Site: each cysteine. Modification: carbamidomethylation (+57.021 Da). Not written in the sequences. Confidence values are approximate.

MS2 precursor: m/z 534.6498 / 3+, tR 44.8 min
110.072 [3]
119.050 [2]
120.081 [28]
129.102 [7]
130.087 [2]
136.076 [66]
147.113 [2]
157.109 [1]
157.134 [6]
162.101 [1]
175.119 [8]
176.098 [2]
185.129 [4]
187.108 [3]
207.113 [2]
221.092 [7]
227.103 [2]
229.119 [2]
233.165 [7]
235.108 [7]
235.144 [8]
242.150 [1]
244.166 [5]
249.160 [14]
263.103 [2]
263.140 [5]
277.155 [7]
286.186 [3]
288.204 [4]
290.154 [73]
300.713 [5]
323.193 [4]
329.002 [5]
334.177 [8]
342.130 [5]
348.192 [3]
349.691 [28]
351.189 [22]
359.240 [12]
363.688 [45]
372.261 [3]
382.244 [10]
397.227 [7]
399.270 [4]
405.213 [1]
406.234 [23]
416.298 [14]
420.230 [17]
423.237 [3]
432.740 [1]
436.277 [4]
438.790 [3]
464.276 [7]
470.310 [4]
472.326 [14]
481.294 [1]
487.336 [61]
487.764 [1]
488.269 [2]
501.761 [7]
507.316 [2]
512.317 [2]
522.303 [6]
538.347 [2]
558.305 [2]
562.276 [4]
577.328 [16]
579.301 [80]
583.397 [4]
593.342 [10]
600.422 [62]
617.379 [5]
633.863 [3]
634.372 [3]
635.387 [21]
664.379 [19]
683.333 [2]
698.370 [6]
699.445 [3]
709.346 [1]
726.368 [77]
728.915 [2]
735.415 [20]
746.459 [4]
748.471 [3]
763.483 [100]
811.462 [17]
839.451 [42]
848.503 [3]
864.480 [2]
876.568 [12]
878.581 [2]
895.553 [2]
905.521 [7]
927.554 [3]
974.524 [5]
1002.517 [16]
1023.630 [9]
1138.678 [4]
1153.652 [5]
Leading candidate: RGHIDFIYLALRK
ID confidence: high
Alternative assignments: n/a
Calculated monoisotopic mass: 1600.9202 Da
Bond coverage: 9 of 12
From protein: Evolutionarily conserved signaling intermediate in Toll pathway, mitochondrial (ECSIT, Q9BQ95)
Protein positions: 104-116
Species: Homo sapiens
Precursor neutral mass: 1600.928 Da
Order not shown by the fragments: R1-H3, L11-R12
Fragment annotation: 147.113 y_1, 416.298 y_3, 487.336 y_4, 600.422 y_5, 300.713 y_5(2+), 763.483 y_6, 382.244 y_6(2+), 876.568 y_7, 438.790 y_7(2+), 1023.630 y_8, 512.317 y_8(2+), 351.189 b_3, 176.098 b_3(2+), 464.276 b_4, 579.301 b_5, 290.154 b_5(2+), 726.368 b_6, 363.688 b_6(2+), 839.451 b_7, 420.230 b_7(2+), 1002.517 b_8, 501.761 b_8(2+), 558.305 b_9(2+), 129.102 y_1-H2O, 130.087 y_1-NH3, 286.186 y_2-NH3, 399.270 y_3-NH3, 470.310 y_4-NH3, 583.397 y_5-NH3, 746.459 y_6-NH3, 617.379 y_10-H2O(2+), 562.276 b_5-NH3, 709.346 b_6-NH3, 323.193 a_3, 436.277 a_4, 698.370 a_6, 811.462 a_7, 974.524 a_8, 157.134 internal-LA-CO, 185.129 internal-LA, 229.119 internal-ID, 235.108 internal-DF-CO, 249.160 internal-IY-CO, 263.103 internal-DF, 277.155 internal-IY, 348.192 internal-YLA, 110.072 imm(H), 120.081 imm(F), 136.076 imm(Y)

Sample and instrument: The sample derives from Homo sapiens. The digest was prepared with trypsin. Precursors were fragmented using HCD.